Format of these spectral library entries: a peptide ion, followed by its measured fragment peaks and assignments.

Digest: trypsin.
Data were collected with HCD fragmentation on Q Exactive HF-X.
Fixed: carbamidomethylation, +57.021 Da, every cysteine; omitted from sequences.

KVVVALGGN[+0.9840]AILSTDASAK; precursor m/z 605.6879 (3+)
    102.057:8
    115.052:22 <int(GG)>
    120.083:19
    129.068:11
    129.104:34 <y1-H2O>
    130.088:9 <y1-NH3>
    136.078:12
    143.120:39 <int(VA-CO)>
    147.115:21 <y1>
    157.136:10 <int(AL-CO)>
    159.079:8 <int(AS)>
    171.115:24 <int(VA)>
    171.151:10 <int(VV-CO)>
    173.131:8
    185.130:8 <int(AL)>
    185.167:17
    186.090:45
    199.147:10 <int(VV)>
    199.183:13
    201.126:10 <y2-NH3>
    213.163:9
    217.140:8
    218.153:10 <y2>
    234.148:20
    240.101:8
    245.080:10
    257.165:12
    285.160:19
    301.117:8 <int(GGN[+0.9840]A)>
    305.185:12 <y3>
    309.187:8
    376.226:16 <y4>
    404.707:11
    414.203:13
    418.271:10
    426.312:10 <b4>
    440.788:13
    441.288:20
    491.252:8 <y5>
    497.350:16 <b5>
    513.292:17
    548.810:14
    555.332:13
    584.330:21
    592.302:23 <y6>
    597.316:11
    610.439:17 <b6>
    650.334:12
    668.416:10
    679.335:96 <y7>
    724.484:9 <b8>
    792.420:100 <y8>
    797.461:18
    806.431:10
    821.987:8
    822.490:10 <b9-NH3>
    839.514:18 <b9>
    903.514:16
    905.506:28 <y9>
    910.549:64 <b10>
    926.506:41
    999.457:19
    1023.630:22 <b11>
    1025.584:12
Estimated confidence: 98%

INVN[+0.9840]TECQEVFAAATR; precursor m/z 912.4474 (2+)
    120.083:5 <imm F>
    129.104:3
    133.088:5
    136.078:3
    147.114:2
    171.079:3
    175.121:12 <y1>
    183.115:5
    186.126:8 <int(NV-CO)>
    200.142:4 <a2>
    211.111:8 <b2-NH3>
    214.122:6 <int(NV)>
    217.084:3 <int(N[+0.9840]T)>
    217.105:3
    228.137:100 <b2>
    244.169:3
    258.113:3 <int(QE)>
    276.171:14 <y2>
    282.185:3
    300.914:3
    300.953:3
    309.185:14
    327.207:15 <b3>
    328.119:3 <int(N[+0.9840]TE-H2O)>
    329.148:3 <int(NVN[+0.9840])>
    346.129:3 <int(N[+0.9840]TE)>
    347.208:26 <y3>
    418.145:3 <int(ECQ)>
    418.247:25 <y4>
    427.188:2
    430.201:3 <int(NVN[+0.9840]T)>
    445.201:2 <int(VN[+0.9840]TE)>
    489.285:26 <y5>
    506.165:3 <int(N[+0.9840]TEC)>
    524.201:3
    526.259:5 <b5-NH3>
    543.286:4 <b5>
    560.268:3
    587.338:3
    636.355:41 <y6>
    654.321:3 <b6-H2O>
    672.326:3 <b6>
    735.426:23 <y7>
    749.344:6 <y13++>
    789.875:5 <y14-H2O++>
    790.371:6 <y14-NH3++>
    798.880:45 <y14++>
    855.902:4 <y15++>
    862.332:4
    864.469:21 <y8>
    879.979:5
    902.940:4
    903.444:5 <precursor-H2O++>
    971.457:3
    992.530:20 <y9>
    1152.562:31 <y10>
    1188.540:3 <b10>
    1263.587:3 <y11-H2O>
    1281.606:32 <y11>
    1382.641:10
    1479.646:3
    1497.687:47 <y13>
    1596.750:9 <y14>
    1721.770:7
Estimated confidence: 99%

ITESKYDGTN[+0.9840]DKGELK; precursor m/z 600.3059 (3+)
    101.073:8
    102.057:8 <imm E>
    110.073:22
    129.104:55 <y1-H2O>
    130.088:11 <y1-NH3>
    142.125:20
    147.115:19 <y1>
    175.121:18
    187.147:58 <a2>
    197.131:15 <b2-H2O>
    201.126:11
    215.142:31 <b2>
    216.137:21
    231.098:8
    235.123:14
    260.201:31 <y2>
    284.126:14
    292.638:22
    326.177:8 <b3-H2O>
    345.201:31 <y6++>
    348.155:15
    375.676:14
    376.170:12
    381.162:14
    387.208:21
    389.674:98
    398.680:57
    402.714:12 <y7++>
    420.205:10
    432.220:25
    446.210:28
    501.250:17
    562.609:22 <y15+++>
    567.243:12
    574.364:19 <y5>
    594.635:10
    648.290:10
    684.846:8 <y12++>
    685.348:9 <y12++ 13C>
    689.393:17 <y6>
    695.302:16
    724.322:10
    728.350:74
    728.864:26
    735.320:19
    775.359:8
    778.343:33
    783.879:28 <y14-H2O++>
    792.342:100
    792.885:36 <y14++>
    793.362:49
    794.355:8
    796.351:34
    804.421:18 <y7>
    827.413:51
    834.405:15 <y15-H2O++>
    843.409:69 <y15++>
    891.413:98
    909.437:27
    940.504:10
    962.490:17 <y9>
    1004.499:15
    1077.519:12 <y10>
    1240.591:13 <y11>
Estimated confidence: 99%

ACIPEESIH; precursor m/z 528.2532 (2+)
    110.073:7 <imm H>
    115.088:6
    126.057:1
    129.104:6
    130.088:1
    136.078:2
    141.068:1
    147.115:2
    156.079:23 <y1>
    169.100:1
    169.135:2
    173.130:2 <int(SI-CO)>
    175.121:1
    183.152:2 <int(IP-CO)>
    197.131:1
    198.025:1
    199.110:2 <int(PE-CO)>
    201.126:2 <int(SI)>
    204.083:17 <a2>
    211.147:1 <int(IP)>
    215.052:23
    225.102:1
    227.106:9 <int(PE)>
    232.078:100 <b2>
    233.135:4
    246.131:6
    254.154:19
    269.164:7 <y2>
    300.954:1
    345.164:5 <b3>
    356.152:11 <int(PEE)>
    356.196:3 <y3>
    356.674:3
    385.094:6
    398.232:1
    409.217:3
    412.718:2 <y7++>
    425.173:10
    443.183:14 <int(PEES)>
    467.230:3 <y4-H2O>
    471.304:6
    485.242:7 <y4>
    493.118:1
    500.275:1
    510.266:4
    538.258:13
    556.270:10 <int(PEESI)>
    596.272:1 <y5-H2O>
    614.286:4 <y5>
    651.342:2
    665.335:2
    669.358:2
    675.320:2
    693.328:4 <y6-H2O>
    711.341:67 <y6>
    777.404:1
    795.456:4
    824.427:12 <y7>
    828.506:2
    849.455:1
    864.439:2
Estimated confidence: 99%